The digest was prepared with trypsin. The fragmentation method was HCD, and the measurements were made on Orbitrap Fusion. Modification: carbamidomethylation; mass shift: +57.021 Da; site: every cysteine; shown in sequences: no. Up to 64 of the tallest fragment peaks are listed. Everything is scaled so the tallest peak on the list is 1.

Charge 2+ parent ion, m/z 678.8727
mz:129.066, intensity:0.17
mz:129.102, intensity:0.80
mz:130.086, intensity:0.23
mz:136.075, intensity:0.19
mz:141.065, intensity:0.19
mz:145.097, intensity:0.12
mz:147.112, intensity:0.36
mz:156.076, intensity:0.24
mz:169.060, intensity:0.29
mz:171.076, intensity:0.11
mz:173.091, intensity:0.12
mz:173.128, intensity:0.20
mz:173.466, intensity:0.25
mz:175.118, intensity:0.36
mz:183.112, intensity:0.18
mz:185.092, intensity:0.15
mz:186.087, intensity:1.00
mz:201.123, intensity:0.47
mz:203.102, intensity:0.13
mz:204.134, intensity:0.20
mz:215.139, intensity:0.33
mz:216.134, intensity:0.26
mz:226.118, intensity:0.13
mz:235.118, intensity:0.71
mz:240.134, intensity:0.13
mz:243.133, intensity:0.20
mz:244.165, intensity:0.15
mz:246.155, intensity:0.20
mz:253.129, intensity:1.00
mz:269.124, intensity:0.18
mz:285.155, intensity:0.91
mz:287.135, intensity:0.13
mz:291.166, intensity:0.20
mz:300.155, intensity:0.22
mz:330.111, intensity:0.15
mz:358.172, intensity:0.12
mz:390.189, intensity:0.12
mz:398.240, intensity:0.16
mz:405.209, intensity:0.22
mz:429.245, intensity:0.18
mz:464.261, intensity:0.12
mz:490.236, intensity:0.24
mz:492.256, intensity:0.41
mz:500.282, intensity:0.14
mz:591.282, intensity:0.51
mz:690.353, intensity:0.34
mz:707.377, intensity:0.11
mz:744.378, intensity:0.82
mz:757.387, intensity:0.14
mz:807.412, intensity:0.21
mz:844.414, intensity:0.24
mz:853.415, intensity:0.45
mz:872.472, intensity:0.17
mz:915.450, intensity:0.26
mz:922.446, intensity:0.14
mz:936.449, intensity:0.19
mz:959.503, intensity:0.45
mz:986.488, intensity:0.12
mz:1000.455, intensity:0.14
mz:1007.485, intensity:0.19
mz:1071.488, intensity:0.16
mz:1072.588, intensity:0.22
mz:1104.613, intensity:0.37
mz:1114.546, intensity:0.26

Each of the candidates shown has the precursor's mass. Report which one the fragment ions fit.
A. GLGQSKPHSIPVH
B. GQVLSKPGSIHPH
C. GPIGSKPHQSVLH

Option B.

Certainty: high
Matched peaks: 156.08 (y1), 169.06 (b2-NH3), 186.09 (b2), 235.12 (y2-H2O), 253.13 (y2), 285.16 (b3), 390.19 (y3), 398.24 (b4), 492.26 (internal PGSIH), 744.38 (y7), 872.47 (y8), 959.50 (y9), 1072.59 (y10), 1104.61 (b11)